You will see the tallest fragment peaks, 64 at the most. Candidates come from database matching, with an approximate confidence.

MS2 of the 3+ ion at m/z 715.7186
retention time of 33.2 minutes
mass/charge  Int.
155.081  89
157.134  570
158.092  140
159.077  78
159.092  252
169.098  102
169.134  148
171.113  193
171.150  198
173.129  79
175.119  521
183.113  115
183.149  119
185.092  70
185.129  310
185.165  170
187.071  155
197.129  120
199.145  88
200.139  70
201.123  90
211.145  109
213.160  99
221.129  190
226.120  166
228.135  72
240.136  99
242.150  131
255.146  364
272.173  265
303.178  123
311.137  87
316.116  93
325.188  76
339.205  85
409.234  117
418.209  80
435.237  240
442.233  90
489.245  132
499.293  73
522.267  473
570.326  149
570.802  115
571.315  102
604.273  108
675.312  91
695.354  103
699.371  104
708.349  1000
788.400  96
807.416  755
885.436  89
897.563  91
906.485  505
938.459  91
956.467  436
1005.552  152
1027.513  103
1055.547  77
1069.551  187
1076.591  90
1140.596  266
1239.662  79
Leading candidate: AIGEEAKEAGLAVVVWSYPR
Certainty: 0.98
Next best: none
Calculated mass: 2144.1266 Da; Explained intensity: 69%; Cleavages seen: 13 of 19; Organism: Nitrospira moscoviensis; Precursor neutral mass: 2144.134 Da
Ions assigned: 708.349 y5+, 807.416 y6+, 157.134 a2+, 175.119 y1+, 906.485 y7+, 522.267 y4+, 956.467 b10+, 255.146 y2-NH3+, 185.129 b2+, 1140.596 b12+, 272.173 y2+, 159.092 imm W, 435.237 y3+, 171.150 int VV-CO, 171.113 int IG, 1069.551 b11+, 187.071 int GE, 1005.552 y8+, 158.092 y1-NH3+, 242.150 b3+, 570.802 b12++, 699.371 b7+, 316.116 int GEE, 938.459 b10-H2O+, 1076.591 y9+, 199.145 int VV, 418.209 y3-NH3+, 1239.662 b13+, 159.077 int GE-CO, 200.139 int AK

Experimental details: Sample source (organism): Nitrospira moscoviensis. Peptides were produced with trypsin as the protease. Which instrument? Q Exactive.